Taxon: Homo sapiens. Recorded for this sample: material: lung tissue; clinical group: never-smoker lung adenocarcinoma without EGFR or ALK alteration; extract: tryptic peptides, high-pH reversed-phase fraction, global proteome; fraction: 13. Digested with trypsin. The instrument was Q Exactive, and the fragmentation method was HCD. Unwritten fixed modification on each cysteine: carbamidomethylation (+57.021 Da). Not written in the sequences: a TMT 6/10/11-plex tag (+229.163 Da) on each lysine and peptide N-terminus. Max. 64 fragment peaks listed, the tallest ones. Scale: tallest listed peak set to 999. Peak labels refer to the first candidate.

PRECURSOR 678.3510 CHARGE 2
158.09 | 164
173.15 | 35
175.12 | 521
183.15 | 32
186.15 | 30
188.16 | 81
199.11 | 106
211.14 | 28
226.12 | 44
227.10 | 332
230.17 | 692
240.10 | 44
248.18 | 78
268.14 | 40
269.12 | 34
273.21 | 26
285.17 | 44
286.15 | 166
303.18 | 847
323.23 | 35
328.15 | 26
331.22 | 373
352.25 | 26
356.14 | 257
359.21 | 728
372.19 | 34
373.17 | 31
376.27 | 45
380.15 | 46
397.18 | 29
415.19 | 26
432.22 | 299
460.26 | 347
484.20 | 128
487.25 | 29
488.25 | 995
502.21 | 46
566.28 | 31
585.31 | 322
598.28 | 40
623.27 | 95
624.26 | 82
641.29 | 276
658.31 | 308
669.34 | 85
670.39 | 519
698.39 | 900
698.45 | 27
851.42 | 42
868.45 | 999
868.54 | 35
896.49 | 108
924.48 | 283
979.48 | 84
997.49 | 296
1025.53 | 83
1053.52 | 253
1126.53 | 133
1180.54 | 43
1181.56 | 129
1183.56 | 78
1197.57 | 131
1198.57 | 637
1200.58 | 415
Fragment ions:
ion	m/z
y1+ +R	175.12
y2+ +Q	303.18
y3+ +E	432.22
y5+ +PE	658.31
y7+ +PL	868.45
y8+ +E	997.49
b1+ +E	359.21
b2+ +E	488.25
b3+ +P	585.31
b4+ +L	698.39
b6+ +PE	924.48
b7+ +E	1053.52
y1-NH3+	158.09
y2-H2O+	285.17
y2-NH3+	286.15
y3-NH3+	415.19
y5-NH3+	641.29
y7-NH3+	851.42
y8-H2O+	979.48
a1+	331.22
a2+	460.26
a4+	670.39
a6+	896.49
a7+	1025.53
prec-H2O++	669.34
PL-CO internal	183.15
EP-CO internal	199.11
PL internal	211.14
EP internal	227.10
PEE internal	356.14
PEEQ internal	484.20
PLPEE internal	566.28
tag ion	230.17
Leading candidate: EEPLPEEQR
Assignment confidence: near certain
Modified residues: only the fixed ones | Mass error: -4.2 ppm | Explained intensity: 80% | Bond coverage: 7 of 8 | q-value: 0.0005 | From protein: Band 4.1-like protein 2 (EPB41L2, O43491) | Position in protein: 115-123 | Stretches of unproven order: P5-E6